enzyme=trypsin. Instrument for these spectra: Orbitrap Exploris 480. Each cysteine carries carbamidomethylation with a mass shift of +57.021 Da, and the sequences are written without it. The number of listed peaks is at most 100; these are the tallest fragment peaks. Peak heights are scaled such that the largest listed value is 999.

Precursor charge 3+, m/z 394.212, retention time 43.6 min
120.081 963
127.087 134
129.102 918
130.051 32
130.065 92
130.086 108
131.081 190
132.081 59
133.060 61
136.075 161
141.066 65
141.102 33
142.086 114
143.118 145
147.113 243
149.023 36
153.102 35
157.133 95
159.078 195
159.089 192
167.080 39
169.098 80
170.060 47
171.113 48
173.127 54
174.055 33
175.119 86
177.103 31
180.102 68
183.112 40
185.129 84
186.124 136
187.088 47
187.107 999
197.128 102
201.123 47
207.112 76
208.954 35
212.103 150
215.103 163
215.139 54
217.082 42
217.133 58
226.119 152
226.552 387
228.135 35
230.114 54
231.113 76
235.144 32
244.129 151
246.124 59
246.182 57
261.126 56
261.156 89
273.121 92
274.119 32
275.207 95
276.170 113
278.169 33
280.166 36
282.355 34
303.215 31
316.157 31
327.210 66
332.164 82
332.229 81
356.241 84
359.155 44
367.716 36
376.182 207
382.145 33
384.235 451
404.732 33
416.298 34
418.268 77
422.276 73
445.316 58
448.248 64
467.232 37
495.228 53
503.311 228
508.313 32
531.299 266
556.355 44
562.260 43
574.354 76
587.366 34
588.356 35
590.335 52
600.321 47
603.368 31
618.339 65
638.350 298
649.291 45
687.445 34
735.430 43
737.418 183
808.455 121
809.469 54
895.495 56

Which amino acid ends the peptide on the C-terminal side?
K = lysine.

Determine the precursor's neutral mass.
1179.614 Da, which is the difference m/z − 1.00728 multiplied by 3.

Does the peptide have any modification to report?
The answer is no.

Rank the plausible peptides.
DVASAVSEFKK, probability 99%

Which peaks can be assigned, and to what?
- 120.081: immonium F
- 129.102: y1-H2O
- 130.086: y1-NH3
- 147.113: y1
- 187.107: a2
- 212.103: int ASA-H2O
- 215.103: b2
- 230.114: int ASA
- 275.207: y2
- 404.732: y7²⁺
- 422.276: y3
- 448.248: y8²⁺
- 638.350: y5
- 737.418: y6
- 808.455: y7
- 895.495: y8

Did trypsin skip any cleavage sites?
The sequence shows 1: after K10.